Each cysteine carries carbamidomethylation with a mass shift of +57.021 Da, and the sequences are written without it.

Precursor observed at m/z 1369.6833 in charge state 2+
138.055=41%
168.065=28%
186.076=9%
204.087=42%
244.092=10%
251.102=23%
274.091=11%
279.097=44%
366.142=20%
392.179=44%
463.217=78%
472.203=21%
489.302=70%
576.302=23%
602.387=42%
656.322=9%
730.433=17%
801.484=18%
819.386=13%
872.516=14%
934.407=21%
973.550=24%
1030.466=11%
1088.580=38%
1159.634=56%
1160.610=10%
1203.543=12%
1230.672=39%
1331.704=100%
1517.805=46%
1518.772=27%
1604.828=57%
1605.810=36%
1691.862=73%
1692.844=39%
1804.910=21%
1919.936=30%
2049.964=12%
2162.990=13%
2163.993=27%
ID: DYIALNEDLSSWTAADTAAQITQLK
Estimated probability: 99%
Not ruled out: none
Elemental formula: C120H188N30O43 | Theoretical neutral mass: 2737.3447 Da | Mass error: +2.7 ppm | Neutral mass: 2737.352 Da
What each peak is:
1331.704 y13
463.217 b4
1691.862 y16
489.302 y4
1604.828 y15
1159.634 y11
1517.805 y14
392.179 b3
279.097 b2
602.387 y5
1230.672 y12
1088.580 y10
1919.936 y18
973.550 y9
251.102 a2
576.302 b5
1804.910 y17
472.203 internal LNED
934.407 b8
801.484 y7
730.433 y6
872.516 y8
819.386 b7
1203.543 b11-H2O
1030.466 b9-NH3
244.092 internal NE

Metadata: The sample was taken from Homo sapiens. The sample: fraction: 09. Acquired with HCD fragmentation.